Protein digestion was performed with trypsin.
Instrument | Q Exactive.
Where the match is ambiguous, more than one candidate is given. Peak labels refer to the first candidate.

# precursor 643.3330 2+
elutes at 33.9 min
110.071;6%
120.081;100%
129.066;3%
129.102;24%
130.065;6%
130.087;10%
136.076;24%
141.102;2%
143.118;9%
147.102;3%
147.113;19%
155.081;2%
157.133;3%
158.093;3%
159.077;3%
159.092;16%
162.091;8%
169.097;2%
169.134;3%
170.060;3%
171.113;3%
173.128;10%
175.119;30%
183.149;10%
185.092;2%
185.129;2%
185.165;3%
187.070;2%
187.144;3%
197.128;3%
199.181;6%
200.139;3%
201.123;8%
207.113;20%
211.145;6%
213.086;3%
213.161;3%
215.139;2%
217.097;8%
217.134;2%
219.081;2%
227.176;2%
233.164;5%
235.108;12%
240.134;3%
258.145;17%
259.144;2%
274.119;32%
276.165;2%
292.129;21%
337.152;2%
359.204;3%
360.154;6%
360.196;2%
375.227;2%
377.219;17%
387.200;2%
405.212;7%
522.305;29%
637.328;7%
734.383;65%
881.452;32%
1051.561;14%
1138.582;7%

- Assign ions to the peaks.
  120.081 (Imm-F); 734.383 (y6); 274.119 (b3-H2O); 881.452 (y7); 175.119 (y1); 522.305 (y4); 292.129 (b3); 207.113 (a2); 377.219 (a4); 258.145 (int SGL); 1051.561 (y9); 235.108 (b2); 173.128 (int VT-CO); 143.118 (int GL-CO); 201.123 (int VT); 217.097 (b2-H2O); 637.328 (y5); 405.212 (b4); 1138.582 (y10); 360.154 (int FPD); 171.113 (int GL); 240.134 (int SGL-H2O); 158.093 (y1-NH3); 213.086 (int PD); 185.092 (int PD-CO); 276.165 (y2); 259.144 (y2-NH3); 387.200 (b4-H2O)

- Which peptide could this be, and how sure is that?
  FSGLFPDFVTR
Estimated confidence: 99%

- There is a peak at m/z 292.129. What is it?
  It is b3 at m/z 292.129: the first 3 residues (FSG), charge 1+.